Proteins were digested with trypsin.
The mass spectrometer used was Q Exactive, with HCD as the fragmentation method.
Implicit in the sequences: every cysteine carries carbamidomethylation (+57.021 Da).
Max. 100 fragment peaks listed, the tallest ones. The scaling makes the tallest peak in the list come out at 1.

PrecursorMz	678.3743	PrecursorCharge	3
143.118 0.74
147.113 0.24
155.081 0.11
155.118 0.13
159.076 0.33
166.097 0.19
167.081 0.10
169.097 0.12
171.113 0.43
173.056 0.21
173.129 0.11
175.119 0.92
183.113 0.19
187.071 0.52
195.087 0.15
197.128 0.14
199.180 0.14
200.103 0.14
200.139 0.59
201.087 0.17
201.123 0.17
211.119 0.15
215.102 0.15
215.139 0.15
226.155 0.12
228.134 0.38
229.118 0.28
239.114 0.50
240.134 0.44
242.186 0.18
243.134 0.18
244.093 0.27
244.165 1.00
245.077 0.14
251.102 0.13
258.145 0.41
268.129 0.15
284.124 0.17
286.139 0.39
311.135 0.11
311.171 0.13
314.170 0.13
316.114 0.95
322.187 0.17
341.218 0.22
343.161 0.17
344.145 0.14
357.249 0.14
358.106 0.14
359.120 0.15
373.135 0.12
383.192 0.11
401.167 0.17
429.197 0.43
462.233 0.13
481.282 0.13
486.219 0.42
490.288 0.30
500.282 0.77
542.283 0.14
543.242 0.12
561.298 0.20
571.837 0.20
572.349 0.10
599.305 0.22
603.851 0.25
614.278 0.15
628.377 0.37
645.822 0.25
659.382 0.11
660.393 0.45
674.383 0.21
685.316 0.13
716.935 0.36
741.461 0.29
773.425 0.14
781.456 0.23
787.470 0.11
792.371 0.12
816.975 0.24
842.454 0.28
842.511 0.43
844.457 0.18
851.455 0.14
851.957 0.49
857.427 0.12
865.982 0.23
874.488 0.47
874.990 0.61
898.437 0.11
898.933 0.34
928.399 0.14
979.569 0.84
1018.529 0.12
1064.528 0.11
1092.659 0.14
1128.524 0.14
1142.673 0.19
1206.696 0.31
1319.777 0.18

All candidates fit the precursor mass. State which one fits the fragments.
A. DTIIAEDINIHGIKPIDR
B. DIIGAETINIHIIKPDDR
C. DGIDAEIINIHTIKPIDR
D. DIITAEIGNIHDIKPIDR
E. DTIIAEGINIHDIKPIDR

It's C: DGIDAEIINIHTIKPIDR. Matched b and y fragment ions: 4 for A, 3 for B, 19 for C, 5 for D and 4 for E.

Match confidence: 0.99
Annotation:
* 175.119 = y1 +R
* 500.282 = y4 +PID
* 628.377 = y5 +K
* 741.461 = y6 +I
* 842.511 = y7 +T
* 979.569 = y8 +H
* 490.288 = y8(2+)
* 1092.659 = y9 +I
* 1206.696 = y10 +N
* 603.851 = y10(2+)
* 1319.777 = y11 +I
* 660.393 = y11(2+)
* 716.935 = y12(2+) +I
* 781.456 = y13(2+) +E
* 816.975 = y14(2+) +A
* 874.488 = y15(2+) +D
* 173.056 = b2 +DG
* 286.139 = b3 +I
* 401.167 = b4 +D
* 481.282 = y8-H2O(2+)
* 865.982 = y15-NH3(2+)
* 268.129 = b3-H2O
* 258.145 = a3
* 314.170 = int. AEI
* 316.114 = int. DAE
* 341.218 = int. IIN
* 429.197 = int. IDAE
* 874.990 = y15(2+) M+1
Likely interfering peptide: VDEAQAAGADYVGGEELIPK, charge 3, m/z 678.00; its peaks: y1 147.113, b2 215.102, y2 244.165, b3 344.145, y3 357.249, b5 543.242, b6 614.278, b7 685.316, b10 928.399